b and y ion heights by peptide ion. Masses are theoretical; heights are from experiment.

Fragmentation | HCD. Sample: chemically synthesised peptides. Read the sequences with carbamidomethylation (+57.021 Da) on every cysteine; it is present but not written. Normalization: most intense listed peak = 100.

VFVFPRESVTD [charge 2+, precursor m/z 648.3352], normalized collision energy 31
134.045 | 5 "y1"; 235.092 | 26 "y2"; 247.144 | 100 "b2"; 346.213 | 24 "b3"; 402.198 | 2 "y7++";
475.733 | 2 "y8++"; 493.281 | 6 "b4"; 706.337 | 3 "y6"; 803.389 | 57 "y7"; 950.458 | 52 "y8";
962.509 | 6 "b8"; 1049.526 | 58 "y9"; 1061.578 | 12 "b9"; 1162.625 | 1 "b10"; 1196.595 | 7 "y10"

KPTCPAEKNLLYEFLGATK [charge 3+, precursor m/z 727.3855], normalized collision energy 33
147.113 | 25 "y1"; 226.155 | 26 "b2"; 248.160 | 16 "y2"; 319.198 | 7 "y3"; 376.219 | 26 "y4";
487.233 | 15 "b4"; 489.303 | 15 "y5"; 513.755 | 17 "b9++"; 570.298 | 28 "b10++"; 626.840 | 9 "b11++";
636.372 | 26 "y6"; 655.323 | 15 "b6"; 765.414 | 41 "y7"; 784.366 | 40 "b7"; 847.462 | 12 "y15++";
912.461 | 22 "b8"; 927.477 | 7 "y16++"; 928.477 | 100 "y8"; 966.998 | 4 "b17++"; 978.001 | 9 "y17++";
1017.522 | 7 "b18++"; 1026.504 | 23 "b9"; 1041.562 | 53 "y9"; 1154.646 | 19 "y10"; 1268.688 | 14 "y11"

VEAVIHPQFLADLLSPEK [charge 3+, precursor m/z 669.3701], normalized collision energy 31
147.113 | 10 "y1"; 229.118 | 75 "b2"; 276.155 | 5 "y2"; 300.155 | 25 "b3"; 373.208 | 66 "y3";
399.224 | 4 "b4"; 460.240 | 34 "y4"; 511.277 | 2 "b9++"; 573.324 | 12 "y5"; 649.367 | 6 "b6";
660.851 | 2 "b12++"; 679.372 | 11 "y12++"; 686.408 | 14 "y6"; 747.901 | 24 "y13++"; 801.435 | 12 "y7";
804.443 | 9 "y14++"; 853.977 | 12 "y15++"; 872.472 | 17 "y8"; 874.478 | 3 "b8"; 889.496 | 100 "y16++";
954.017 | 39 "y17++"; 985.556 | 11 "y9"; 1021.547 | 8 "b9"; 1132.625 | 6 "y10"; 1134.631 | 4 "b10";
1205.668 | 5 "b11"; 1260.683 | 3 "y11"; 1357.736 | 46 "y12"; 1494.795 | 4 "y13"

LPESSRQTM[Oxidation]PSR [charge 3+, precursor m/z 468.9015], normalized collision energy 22
211.144 | 11 "b2"; 359.204 | 4 "y3"; 489.743 | 4 "y8++"; 533.259 | 21 "y9++"; 597.780 | 79 "y10++";
646.307 | 100 "y11++"

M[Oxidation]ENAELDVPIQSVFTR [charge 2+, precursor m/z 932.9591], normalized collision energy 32
175.119 | 4 "y1"; 276.167 | 3 "y2"; 277.085 | 18 "b2"; 391.128 | 16 "b3"; 423.235 | 7 "y3";
462.165 | 16 "b4"; 522.303 | 3 "y4"; 591.208 | 10 "b5"; 609.336 | 9 "y5"; 704.292 | 2 "b6";
737.394 | 7 "y6"; 819.319 | 6 "b7"; 850.478 | 2 "y7"; 918.387 | 2 "b8"; 947.531 | 100 "y8";
1046.599 | 29 "y9"; 1161.626 | 35 "y10"; 1274.710 | 28 "y11"; 1403.753 | 16 "y12"; 1474.790 | 9 "y13";
1588.833 | 5 "y14"

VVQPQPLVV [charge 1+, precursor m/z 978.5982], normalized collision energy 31
199.144 | 15 "b2"; 217.155 | 10 "y2"; 327.203 | 46 "b3"; 330.239 | 1 "y3"; 424.255 | 7 "b4";
427.292 | 100 "y4"; 552.314 | 9 "b5"; 555.350 | 4 "y5"; 649.367 | 1 "b6"; 652.403 | 40 "y6";
762.451 | 17 "b7"; 780.461 | 3 "y7"; 861.519 | 5 "b8"

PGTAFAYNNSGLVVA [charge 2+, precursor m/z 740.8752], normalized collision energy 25
189.123 | 83 "y2"; 288.192 | 11 "y3"; 327.166 | 7 "b4"; 474.235 | 12 "b5"; 545.272 | 18 "b6";
708.335 | 21 "b7"; 773.415 | 5 "y8"; 822.378 | 12 "b8"; 1080.474 | 65 "b11"; 1193.559 | 100 "b12";
1292.627 | 76 "b13"

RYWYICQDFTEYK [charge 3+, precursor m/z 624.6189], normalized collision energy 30
147.113 | 13 "y1"; 310.176 | 23 "y2"; 320.172 | 3 "b2"; 391.703 | 4 "b5++"; 439.219 | 6 "y3";
506.251 | 14 "b3"; 540.266 | 18 "y4"; 545.729 | 8 "y8++"; 669.314 | 100 "b4"; 687.335 | 18 "y5";
782.398 | 59 "b5"; 802.362 | 31 "y6"; 930.420 | 21 "y7"; 942.429 | 10 "b6"; 1090.451 | 31 "y8";
1185.515 | 5 "b8"; 1203.535 | 3 "y9"

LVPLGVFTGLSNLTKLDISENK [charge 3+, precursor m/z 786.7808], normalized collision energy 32
147.113 | 16 "y1"; 213.160 | 16 "b2"; 261.156 | 19 "y2"; 390.198 | 9 "y3"; 477.230 | 23 "y4";
590.314 | 15 "y5"; 681.367 | 14 "y12++"; 705.341 | 19 "y6"; 766.420 | 25 "y14++"; 816.944 | 37 "y15++";
818.425 | 21 "y7"; 890.478 | 88 "y16++"; 940.012 | 14 "y17++"; 946.520 | 16 "y8"; 968.523 | 100 "y18++";
1025.065 | 45 "y19++"; 1047.568 | 28 "y9"; 1073.591 | 43 "y20++"; 1160.652 | 11 "y10"; 1274.695 | 13 "y11";
1361.727 | 22 "y12"; 1531.833 | 7 "y14"; 1632.880 | 9 "y15"

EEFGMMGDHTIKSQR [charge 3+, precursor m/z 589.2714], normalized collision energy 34
175.119 | 18 "y1"; 259.092 | 23 "b2"; 303.178 | 3 "y2"; 390.210 | 22 "y3"; 435.251 | 33 "y7++";
492.765 | 9 "y8++"; 518.305 | 31 "y4"; 521.275 | 50 "y9++"; 586.796 | 98 "y10++"; 631.389 | 30 "y5";
652.316 | 30 "y11++"; 680.827 | 100 "y12++"; 732.436 | 36 "y6"; 754.361 | 50 "y13++"; 869.495 | 19 "y7";
984.522 | 7 "y8"; 1041.544 | 19 "y9"; 1172.584 | 4 "y10"